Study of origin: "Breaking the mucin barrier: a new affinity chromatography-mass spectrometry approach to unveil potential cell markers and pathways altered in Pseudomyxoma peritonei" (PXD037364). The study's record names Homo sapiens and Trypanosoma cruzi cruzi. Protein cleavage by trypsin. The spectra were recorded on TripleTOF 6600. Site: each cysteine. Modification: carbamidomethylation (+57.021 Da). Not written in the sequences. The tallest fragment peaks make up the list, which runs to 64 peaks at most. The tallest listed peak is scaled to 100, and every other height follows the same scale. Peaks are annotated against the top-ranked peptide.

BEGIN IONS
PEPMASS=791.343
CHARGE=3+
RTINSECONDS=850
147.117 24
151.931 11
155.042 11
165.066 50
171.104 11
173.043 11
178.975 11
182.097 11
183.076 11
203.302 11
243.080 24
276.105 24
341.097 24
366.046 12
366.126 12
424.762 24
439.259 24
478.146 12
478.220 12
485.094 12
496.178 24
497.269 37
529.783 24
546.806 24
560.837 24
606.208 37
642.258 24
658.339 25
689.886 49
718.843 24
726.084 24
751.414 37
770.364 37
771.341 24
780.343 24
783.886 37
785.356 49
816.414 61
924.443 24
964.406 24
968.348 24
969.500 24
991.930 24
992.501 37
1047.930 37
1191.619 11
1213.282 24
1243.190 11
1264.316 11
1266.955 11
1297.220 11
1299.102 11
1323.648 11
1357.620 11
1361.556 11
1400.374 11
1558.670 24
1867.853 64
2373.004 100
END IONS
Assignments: {"y4": 478.220, "y8": 992.501, "y11 +TTE": 1323.648, "y16": 1867.853, "y17++ +D": 991.930, "b2 +M(ox)Q": 276.105, "b5 +NDT": 606.208}
Best candidate: M(ox)QNDTAENETTEKEEKSESR
P(correct): 0.90
PTMs: oxidation on M1
Elemental formula: C91H150N28O44S
Theoretical neutral mass: 2371.0081 Da
Bond coverage: 7 of 19
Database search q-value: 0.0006
Source protein: Caldesmon (CALD1, Q05682)
Protein positions: 137-156
Protein's organism: Homo sapiens
Observed mass: 2371.007 Da